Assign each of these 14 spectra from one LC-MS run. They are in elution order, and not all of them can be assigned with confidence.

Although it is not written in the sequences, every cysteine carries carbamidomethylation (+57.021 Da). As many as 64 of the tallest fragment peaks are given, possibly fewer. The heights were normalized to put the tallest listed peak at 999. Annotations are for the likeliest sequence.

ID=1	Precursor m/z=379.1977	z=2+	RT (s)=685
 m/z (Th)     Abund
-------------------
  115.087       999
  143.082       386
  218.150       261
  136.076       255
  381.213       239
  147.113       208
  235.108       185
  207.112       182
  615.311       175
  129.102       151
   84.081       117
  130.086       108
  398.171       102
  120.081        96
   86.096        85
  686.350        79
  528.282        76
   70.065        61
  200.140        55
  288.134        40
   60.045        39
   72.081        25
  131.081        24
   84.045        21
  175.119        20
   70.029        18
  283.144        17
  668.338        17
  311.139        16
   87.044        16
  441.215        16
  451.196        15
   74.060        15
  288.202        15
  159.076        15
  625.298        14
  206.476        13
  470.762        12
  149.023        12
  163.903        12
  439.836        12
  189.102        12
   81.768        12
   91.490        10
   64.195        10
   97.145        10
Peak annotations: 115.087: a2 | 143.082: b2 | 218.150: y2 | 136.076: immonium Y | 381.213: y3 | 147.113: y1 | 235.108: internal SF | 207.112: internal SF-CO | 615.311: y5 | 129.102: y1-H2O | 84.081: immonium K-NH3 | 130.086: y1-NH3 | 398.171: internal SFY | 120.081: immonium F | 686.350: y6 | 528.282: y4 | 200.140: y2-H2O | 60.045: immonium S | 131.081: internal AS-CO | 283.144: internal FY-CO | 668.338: y6-H2O | 311.139: internal FY | 159.076: internal AS
Matches:
#1 AASFYAK [firm]
Calculated mass: 756.3806 Da
Explained intensity: 89%
Cleavages seen: 6 of 6
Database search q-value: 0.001
Source protein: Putative beta-lactamase HcpC (hcpC, O25728)
Observed mass: 756.381 Da

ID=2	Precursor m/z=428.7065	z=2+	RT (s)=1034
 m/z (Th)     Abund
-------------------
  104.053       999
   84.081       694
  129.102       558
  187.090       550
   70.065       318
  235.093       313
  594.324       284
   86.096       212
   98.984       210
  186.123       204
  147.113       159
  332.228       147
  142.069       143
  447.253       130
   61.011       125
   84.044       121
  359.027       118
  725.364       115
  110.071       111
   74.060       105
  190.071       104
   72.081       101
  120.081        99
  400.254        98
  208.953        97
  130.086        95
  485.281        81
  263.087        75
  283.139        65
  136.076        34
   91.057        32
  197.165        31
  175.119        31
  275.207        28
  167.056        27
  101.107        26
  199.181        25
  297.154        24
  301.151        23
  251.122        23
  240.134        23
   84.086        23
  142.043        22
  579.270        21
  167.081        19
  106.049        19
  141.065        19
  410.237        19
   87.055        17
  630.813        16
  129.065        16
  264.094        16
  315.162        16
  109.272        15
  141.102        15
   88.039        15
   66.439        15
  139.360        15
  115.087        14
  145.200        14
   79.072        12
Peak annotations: 104.053: immonium M | 84.081: immonium K-NH3 | 129.102: y1-H2O | 235.093: a2 | 594.324: y5 | 147.113: y1 | 332.228: y3 | 447.253: y4 | 725.364: y6 | 120.081: immonium F | 130.086: y1-NH3 | 263.087: b2 | 275.207: y2 | 101.107: immonium K | 301.151: internal DGK | 88.039: immonium D
Matches:
#1 MMFDGKK [good]
Calculated mass: 855.3983 Da
Explained intensity: 53%
Cleavages seen: 6 of 6
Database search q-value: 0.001
Source protein: Small ribosomal subunit protein uS7 (rpsG, P66609)
Observed mass: 855.398 Da

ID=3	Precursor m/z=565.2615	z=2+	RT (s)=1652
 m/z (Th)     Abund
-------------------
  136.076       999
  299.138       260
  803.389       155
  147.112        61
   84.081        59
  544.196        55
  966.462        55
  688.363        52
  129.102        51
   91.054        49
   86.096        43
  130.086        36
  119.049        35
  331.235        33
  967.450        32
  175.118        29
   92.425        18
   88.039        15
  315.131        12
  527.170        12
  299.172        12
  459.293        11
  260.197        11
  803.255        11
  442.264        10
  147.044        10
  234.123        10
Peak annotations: 136.076: immonium Y | 299.138: a2 | 803.389: y7 | 147.112: y1 | 84.081: immonium K-NH3 | 966.462: y8 | 688.363: y6 | 129.102: y1-H2O | 86.096: immonium L/I | 130.086: y1-NH3 | 331.235: y3 | 88.039: immonium D | 315.131: internal DQA | 459.293: y4 | 260.197: y2 | 442.264: y4-NH3
Matches:
#1 YYDNDQAIK [tentative]
#2 YYDNDQALK [tentative]
Leucine and isoleucine cannot be told apart here.
Observed mass: 1128.508 Da

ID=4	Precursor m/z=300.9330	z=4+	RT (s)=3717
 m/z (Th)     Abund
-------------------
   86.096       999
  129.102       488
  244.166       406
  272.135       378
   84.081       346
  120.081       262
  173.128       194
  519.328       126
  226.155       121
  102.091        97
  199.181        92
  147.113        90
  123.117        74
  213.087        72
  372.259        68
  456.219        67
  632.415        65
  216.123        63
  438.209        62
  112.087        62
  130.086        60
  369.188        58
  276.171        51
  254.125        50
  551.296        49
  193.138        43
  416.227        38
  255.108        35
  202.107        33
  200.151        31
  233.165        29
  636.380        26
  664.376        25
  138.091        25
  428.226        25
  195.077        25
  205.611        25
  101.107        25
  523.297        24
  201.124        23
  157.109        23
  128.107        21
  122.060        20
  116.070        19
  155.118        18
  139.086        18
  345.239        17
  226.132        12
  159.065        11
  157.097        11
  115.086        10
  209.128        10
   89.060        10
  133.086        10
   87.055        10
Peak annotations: 86.096: immonium L/I | 129.102: y1-H2O | 244.166: y2 | 272.135: b2 | 84.081: immonium K-NH3 | 120.081: immonium F | 173.128: internal SI-CO | 519.328: y4 | 226.155: y2-H2O | 147.113: y1 | 213.087: internal DP | 372.259: y3 | 456.219: b4 | 632.415: y5 | 438.209: b4-H2O | 112.087: immonium R-NH3 | 130.086: y1-NH3 | 369.188: b3 | 276.171: internal FK | 254.125: b2-H2O | 551.296: b5-H2O | 255.108: b2-NH3 | 664.376: b6-H2O | 428.226: a4 | 101.107: immonium K | 201.124: internal SI
Matches:
#1 RDPSIIFKPK [firm]
Calculated mass: 1199.7026 Da
Explained intensity: 83%
Cleavages seen: 8 of 9
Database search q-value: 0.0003
Observed mass: 1199.703 Da

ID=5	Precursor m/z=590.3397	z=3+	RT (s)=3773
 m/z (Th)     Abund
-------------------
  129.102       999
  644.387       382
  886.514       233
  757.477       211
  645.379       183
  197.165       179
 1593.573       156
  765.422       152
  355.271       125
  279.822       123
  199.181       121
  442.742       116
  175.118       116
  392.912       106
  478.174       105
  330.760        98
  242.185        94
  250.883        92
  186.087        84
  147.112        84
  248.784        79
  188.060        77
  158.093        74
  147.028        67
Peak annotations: 129.102: y1-H2O | 644.387: y5 | 886.514: y7 | 757.477: y6 | 765.422: b7-NH3 | 355.271: b3 | 242.185: b2 | 147.112: y1
Matches:
#1 KIINAQNTEINNLRK [good]
Calculated mass: 1767.9955 Da
Explained intensity: 56%
Cleavages seen: 6 of 14
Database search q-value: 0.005
Source protein: Tat pathway signal sequence domain protein (AA973_02775, A0A1A9H8K6)
Observed mass: 1767.997 Da

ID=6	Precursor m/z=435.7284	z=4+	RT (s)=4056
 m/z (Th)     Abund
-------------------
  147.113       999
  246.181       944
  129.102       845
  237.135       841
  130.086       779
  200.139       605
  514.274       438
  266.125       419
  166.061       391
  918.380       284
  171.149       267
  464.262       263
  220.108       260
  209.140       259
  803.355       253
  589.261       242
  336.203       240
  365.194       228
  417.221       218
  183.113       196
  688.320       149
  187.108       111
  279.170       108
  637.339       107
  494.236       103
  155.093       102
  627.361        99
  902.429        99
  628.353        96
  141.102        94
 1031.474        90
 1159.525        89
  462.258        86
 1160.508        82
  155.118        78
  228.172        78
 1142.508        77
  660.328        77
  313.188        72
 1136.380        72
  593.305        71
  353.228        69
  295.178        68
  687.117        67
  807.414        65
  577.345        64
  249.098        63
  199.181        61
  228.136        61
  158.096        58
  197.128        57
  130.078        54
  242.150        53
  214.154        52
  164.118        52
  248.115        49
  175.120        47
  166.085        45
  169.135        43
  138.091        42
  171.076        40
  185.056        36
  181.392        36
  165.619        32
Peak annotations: 147.113: y1 | 246.181: y2 | 129.102: y1-H2O | 130.086: y1-NH3 | 171.149: a2 | 464.262: b4 | 336.203: b3 | 365.194: internal VHQ | 494.236: internal HQLD | 462.258: y4 | 228.172: y2-H2O | 577.345: b5
Matches:
#1 VVHQLDDVTRDSEVK [good]
#2 VHVQLDDVTRDSEVK [speculative]
The peaks leave doubt about the order of one residue pair.
Calculated mass: 1738.8850 Da
Explained intensity: 40%
Cleavages seen: 6 of 14
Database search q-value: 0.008
Source protein: Protein phosphatase CheZ (cheZ, O24976)
Observed mass: 1738.884 Da

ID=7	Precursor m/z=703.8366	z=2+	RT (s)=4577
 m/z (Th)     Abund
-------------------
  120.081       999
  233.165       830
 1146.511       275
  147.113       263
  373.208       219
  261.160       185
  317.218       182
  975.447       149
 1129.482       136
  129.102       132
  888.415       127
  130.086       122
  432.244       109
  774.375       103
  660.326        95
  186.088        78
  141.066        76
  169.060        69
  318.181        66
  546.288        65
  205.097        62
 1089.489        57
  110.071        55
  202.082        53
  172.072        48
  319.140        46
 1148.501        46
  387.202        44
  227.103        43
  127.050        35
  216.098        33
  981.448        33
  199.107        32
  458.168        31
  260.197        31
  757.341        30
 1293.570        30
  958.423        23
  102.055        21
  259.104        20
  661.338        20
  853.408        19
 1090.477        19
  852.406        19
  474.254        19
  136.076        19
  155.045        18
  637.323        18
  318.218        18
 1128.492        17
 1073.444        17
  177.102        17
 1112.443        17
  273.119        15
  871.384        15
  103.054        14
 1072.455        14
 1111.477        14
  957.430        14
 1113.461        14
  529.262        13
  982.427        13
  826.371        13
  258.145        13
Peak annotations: 120.081: immonium F | 233.165: a2 | 1146.511: y11 | 147.113: y1 | 261.160: b2 | 317.218: y3 | 129.102: y1-H2O | 888.415: y8 | 130.086: y1-NH3 | 432.244: y4 | 774.375: y7 | 660.326: y6 | 318.181: b3 | 546.288: y5 | 205.097: internal FG | 1089.489: y10 | 202.082: internal NS | 172.072: internal GN | 319.140: internal FGN | 260.197: y2 | 757.341: y7-NH3 | 1293.570: y12 | 958.423: y9-NH3 | 259.104: internal GNS | 1128.492: y11-H2O | 177.102: internal FG-CO | 871.384: y8-NH3 | 529.262: y5-NH3
Matches:
#1 LFGNSNNNNDGLK [firm]
Calculated mass: 1405.6586 Da
Explained intensity: 74%
Cleavages seen: 11 of 12
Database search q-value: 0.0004
Source protein: CagA (cagA, H9ZYD7)
Observed mass: 1405.659 Da
Probable co-eluting peptide: ANSQTIHDGSIETNYTPEK, charge 3, m/z 702.33; its peaks: 186.088: b2 | 273.119: b3 | 373.208: y3 | 474.254: y4 | 637.323: y5 | 852.406: y7 | 981.448: y8

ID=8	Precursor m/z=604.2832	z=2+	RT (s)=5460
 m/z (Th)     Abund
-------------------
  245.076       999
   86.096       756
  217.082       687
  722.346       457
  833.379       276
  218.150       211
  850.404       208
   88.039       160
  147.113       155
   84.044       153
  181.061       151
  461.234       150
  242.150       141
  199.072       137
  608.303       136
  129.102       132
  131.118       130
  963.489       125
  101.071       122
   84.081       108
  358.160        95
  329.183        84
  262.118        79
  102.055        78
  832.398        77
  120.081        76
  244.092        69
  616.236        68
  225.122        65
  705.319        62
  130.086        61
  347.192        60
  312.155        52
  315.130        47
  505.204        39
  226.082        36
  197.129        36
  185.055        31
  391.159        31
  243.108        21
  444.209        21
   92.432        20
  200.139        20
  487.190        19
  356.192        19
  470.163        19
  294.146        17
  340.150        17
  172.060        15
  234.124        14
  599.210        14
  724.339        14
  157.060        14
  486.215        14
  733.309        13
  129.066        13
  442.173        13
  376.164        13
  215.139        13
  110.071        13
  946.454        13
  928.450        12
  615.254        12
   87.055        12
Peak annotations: 245.076: b2 | 86.096: immonium L/I | 217.082: a2 | 722.346: y6 | 833.379: y7-NH3 | 218.150: y2 | 850.404: y7 | 88.039: a1 | 147.113: y1 | 84.044: immonium E-H2O | 461.234: y4 | 242.150: internal LQ | 608.303: y5 | 129.102: y1-H2O | 963.489: y8 | 101.071: immonium Q | 84.081: immonium K-NH3 | 358.160: b3 | 329.183: y3-H2O | 262.118: internal NF | 102.055: immonium E | 832.398: y7-H2O | 120.081: immonium F | 244.092: internal NE | 705.319: y6-NH3 | 130.086: y1-NH3 | 347.192: y3 | 315.130: internal NEA | 505.204: internal NFNE | 226.082: internal NE-H2O | 391.159: internal FNE | 243.108: internal QN | 444.209: y4-NH3 | 200.139: y2-H2O | 356.192: internal LQN | 340.150: b3-H2O | 234.124: internal NF-CO | 486.215: b4 | 946.454: y8-NH3 | 87.055: immonium N
Matches:
#1 DELQNFNEAK [firm]
Calculated mass: 1206.5517 Da
Explained intensity: 87%
Cleavages seen: 8 of 9
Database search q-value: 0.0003
Observed mass: 1206.552 Da

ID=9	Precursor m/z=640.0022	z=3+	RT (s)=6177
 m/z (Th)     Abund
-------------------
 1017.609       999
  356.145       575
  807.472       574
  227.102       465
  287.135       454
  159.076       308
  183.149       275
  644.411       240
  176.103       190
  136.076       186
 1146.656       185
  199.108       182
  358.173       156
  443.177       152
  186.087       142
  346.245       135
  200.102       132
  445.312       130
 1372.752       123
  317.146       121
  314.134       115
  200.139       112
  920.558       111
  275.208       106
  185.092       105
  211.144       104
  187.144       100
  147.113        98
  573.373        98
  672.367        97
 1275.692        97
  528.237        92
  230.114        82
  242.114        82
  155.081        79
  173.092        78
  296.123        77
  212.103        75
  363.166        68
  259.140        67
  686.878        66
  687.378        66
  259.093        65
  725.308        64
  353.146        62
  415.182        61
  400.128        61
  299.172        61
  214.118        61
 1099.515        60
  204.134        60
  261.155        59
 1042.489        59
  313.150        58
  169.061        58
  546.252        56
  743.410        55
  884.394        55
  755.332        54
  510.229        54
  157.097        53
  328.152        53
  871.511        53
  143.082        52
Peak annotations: 1017.609: y9 | 356.145: internal PEE | 807.472: y7 | 227.102: internal PE | 287.135: b3 | 159.076: b2 | 183.149: internal PI-CO | 644.411: y6 | 136.076: immonium Y | 1146.656: y10 | 199.108: internal PE-CO | 358.173: b4 | 443.177: internal SPEE | 186.087: internal GQ | 346.245: y3 | 200.102: internal QA | 445.312: y4 | 1372.752: y12 | 314.134: internal SPE | 200.139: internal AK | 920.558: y8 | 275.208: y2 | 185.092: internal SP | 211.144: internal PI | 147.113: y1 | 573.373: y5 | 672.367: internal PIYAQV | 1275.692: y11 | 528.237: b6-H2O | 155.081: internal AT-H2O | 173.092: internal AT | 296.123: internal SPE-H2O | 363.166: internal YAQ | 259.140: a3 | 686.878: y12 2+ | 687.378: y12 2+ iso1 | 259.093: internal EE | 415.182: internal TSPE | 299.172: internal AQV | 546.252: b6 | 157.097: internal SP-CO
Matches:
#1 TGQATSPEEPIYAQVAKK [firm]
Calculated mass: 1916.9844 Da
Explained intensity: 82%
Cleavages seen: 15 of 17
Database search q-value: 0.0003
Source protein: CagA (cagA, Q8KZI3)
Observed mass: 1916.985 Da

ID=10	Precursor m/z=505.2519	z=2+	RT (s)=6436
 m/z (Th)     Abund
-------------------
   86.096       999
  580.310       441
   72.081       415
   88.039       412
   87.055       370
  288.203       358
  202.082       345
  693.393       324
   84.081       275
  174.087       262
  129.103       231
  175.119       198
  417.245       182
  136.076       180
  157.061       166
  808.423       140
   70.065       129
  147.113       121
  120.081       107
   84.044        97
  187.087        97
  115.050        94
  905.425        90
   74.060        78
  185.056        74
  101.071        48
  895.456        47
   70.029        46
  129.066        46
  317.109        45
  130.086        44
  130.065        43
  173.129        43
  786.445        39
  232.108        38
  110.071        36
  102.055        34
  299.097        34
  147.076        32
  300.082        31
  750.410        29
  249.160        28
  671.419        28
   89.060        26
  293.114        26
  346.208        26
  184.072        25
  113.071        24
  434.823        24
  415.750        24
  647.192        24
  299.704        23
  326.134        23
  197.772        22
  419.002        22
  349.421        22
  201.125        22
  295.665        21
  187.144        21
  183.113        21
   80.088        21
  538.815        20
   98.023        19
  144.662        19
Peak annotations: 86.096: immonium L/I | 580.310: y4 | 88.039: immonium D | 87.055: a1 | 288.203: y2 | 202.082: b2 | 693.393: y5 | 174.087: a2 | 175.119: y1 | 417.245: y3 | 136.076: immonium Y | 808.423: y6 | 84.044: immonium E-H2O | 185.056: b2-NH3 | 895.456: y7 | 317.109: b3 | 102.055: immonium E | 299.097: b3-H2O | 300.082: b3-NH3 | 293.114: internal YE | 184.072: b2-H2O
Matches:
#1 NSDLYELR [tentative]
#2 NSDLYEIR [tentative]
Leucine and isoleucine cannot be told apart here.
Observed mass: 1008.489 Da

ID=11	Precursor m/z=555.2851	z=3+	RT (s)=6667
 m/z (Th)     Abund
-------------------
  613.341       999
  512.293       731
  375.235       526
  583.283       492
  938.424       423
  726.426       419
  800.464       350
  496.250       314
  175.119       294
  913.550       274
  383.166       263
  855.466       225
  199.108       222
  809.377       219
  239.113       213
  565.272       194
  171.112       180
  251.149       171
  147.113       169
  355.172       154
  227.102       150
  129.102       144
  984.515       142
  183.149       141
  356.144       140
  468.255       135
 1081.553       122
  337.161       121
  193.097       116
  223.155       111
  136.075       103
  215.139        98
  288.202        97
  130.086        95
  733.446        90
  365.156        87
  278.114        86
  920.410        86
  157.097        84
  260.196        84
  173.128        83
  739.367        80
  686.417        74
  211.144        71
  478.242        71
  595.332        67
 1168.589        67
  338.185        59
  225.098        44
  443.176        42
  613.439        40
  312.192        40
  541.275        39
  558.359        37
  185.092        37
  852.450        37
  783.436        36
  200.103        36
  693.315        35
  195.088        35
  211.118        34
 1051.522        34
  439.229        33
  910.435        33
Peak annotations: 613.341: y5 | 512.293: y4 | 375.235: y3 | 583.283: b6 | 938.424: b9 | 726.426: y6 | 496.250: b5 | 175.119: y1 | 383.166: b4 | 855.466: y7 | 199.108: internal PE-CO | 809.377: b8 | 239.113: internal TH | 565.272: b6-H2O | 251.149: internal HL | 355.172: a4 | 227.102: internal PE | 984.515: y8 | 356.144: internal PEE | 468.255: a5 | 1081.553: y9 | 223.155: internal HL-CO | 215.139: internal IT | 288.202: y2 | 365.156: b4-H2O | 920.410: b9-H2O | 157.097: internal SP-CO | 478.242: b5-H2O | 595.332: y5-H2O | 1168.589: y10 | 225.098: internal HS | 443.176: internal SPEE | 185.092: internal SP | 211.118: internal TH-CO | 439.229: internal THLS
Matches:
#1 SGTHLSPEEITHSIR [firm]
Calculated mass: 1662.8325 Da
Explained intensity: 73%
Cleavages seen: 11 of 14
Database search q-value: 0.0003
Source protein: Ferric uptake regulation protein (fur, O25671)
Observed mass: 1662.833 Da

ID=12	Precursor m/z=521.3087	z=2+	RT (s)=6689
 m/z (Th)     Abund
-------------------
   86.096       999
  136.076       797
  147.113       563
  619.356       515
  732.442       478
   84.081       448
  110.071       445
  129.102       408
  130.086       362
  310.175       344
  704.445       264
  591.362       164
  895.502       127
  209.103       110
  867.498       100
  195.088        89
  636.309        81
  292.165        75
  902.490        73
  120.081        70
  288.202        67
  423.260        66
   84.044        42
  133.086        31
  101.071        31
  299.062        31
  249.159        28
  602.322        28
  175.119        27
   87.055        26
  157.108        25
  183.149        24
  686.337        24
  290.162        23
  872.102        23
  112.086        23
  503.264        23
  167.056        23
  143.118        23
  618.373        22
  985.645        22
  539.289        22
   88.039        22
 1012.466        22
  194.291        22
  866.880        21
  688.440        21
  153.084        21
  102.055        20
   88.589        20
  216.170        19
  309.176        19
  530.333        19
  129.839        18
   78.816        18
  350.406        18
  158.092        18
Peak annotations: 86.096: immonium L/I | 136.076: immonium Y | 147.113: y1 | 619.356: b5 | 732.442: b6 | 84.081: immonium K-NH3 | 129.102: y1-H2O | 130.086: y1-NH3 | 310.175: y2 | 704.445: a6 | 591.362: a5 | 895.502: b7 | 867.498: y7-H2O | 292.165: y2-H2O | 423.260: y3 | 112.086: immonium R-NH3 | 503.264: b4-NH3
Matches:
#1 RSYLVLYK [good]
Calculated mass: 1040.6019 Da
Explained intensity: 77%
Cleavages seen: 3 of 7
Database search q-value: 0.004
Source protein: tRNA hydroxylation protein P (trhP, P56113)
Observed mass: 1040.603 Da

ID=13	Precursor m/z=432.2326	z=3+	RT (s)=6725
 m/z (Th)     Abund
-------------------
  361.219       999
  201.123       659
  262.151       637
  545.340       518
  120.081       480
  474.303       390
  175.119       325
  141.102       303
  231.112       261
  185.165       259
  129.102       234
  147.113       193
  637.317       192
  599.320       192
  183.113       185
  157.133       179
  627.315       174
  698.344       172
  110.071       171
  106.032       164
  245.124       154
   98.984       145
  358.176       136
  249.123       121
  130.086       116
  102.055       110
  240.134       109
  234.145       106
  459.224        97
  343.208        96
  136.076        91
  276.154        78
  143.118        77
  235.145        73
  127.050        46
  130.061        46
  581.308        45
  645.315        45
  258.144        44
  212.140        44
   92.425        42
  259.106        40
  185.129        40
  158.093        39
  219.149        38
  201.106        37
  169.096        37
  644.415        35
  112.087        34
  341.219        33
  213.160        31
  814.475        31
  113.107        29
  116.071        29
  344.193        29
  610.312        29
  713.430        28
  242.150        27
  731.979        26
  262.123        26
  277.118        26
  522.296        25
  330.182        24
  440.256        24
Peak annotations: no assignments
Matches: no reliable match
Observed mass: 1293.676 Da

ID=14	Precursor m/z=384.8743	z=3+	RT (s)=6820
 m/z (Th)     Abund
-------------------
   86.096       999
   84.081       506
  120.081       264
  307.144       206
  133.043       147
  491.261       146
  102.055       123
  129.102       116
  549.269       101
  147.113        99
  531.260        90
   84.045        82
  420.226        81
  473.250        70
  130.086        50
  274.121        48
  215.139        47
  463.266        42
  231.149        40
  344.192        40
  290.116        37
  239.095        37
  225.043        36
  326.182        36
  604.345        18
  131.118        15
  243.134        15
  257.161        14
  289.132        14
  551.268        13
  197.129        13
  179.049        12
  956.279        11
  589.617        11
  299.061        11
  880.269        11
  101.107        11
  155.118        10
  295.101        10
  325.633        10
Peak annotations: 86.096: immonium L/I | 84.081: immonium K-NH3 | 120.081: b3-H2O 2+ | 307.144: y2 | 133.043: immonium C(cam) | 491.261: b5 | 102.055: immonium E | 129.102: y1-H2O | 549.269: y4 | 147.113: y1 | 531.260: y4-H2O | 84.045: immonium E-H2O | 420.226: y3 | 473.250: b5-H2O | 130.086: y1-NH3 | 274.121: internal LC | 215.139: internal LE-CO | 463.266: a5 | 344.192: b4 | 290.116: y2-NH3 | 326.182: b4-H2O | 604.345: b6 | 243.134: internal LE | 257.161: b3 | 289.132: y2-H2O | 101.107: a1
Matches:
#1 KAGSFLELCK [firm]
Calculated mass: 1151.6009 Da
Explained intensity: 93%
Cleavages seen: 7 of 9
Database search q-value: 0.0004
Source protein: Uroporphyrinogen decarboxylase (hemE, O25325)
Observed mass: 1151.601 Da

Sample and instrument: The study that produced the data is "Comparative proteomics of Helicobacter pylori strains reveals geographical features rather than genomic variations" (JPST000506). Proteolysis was carried out with trypsin.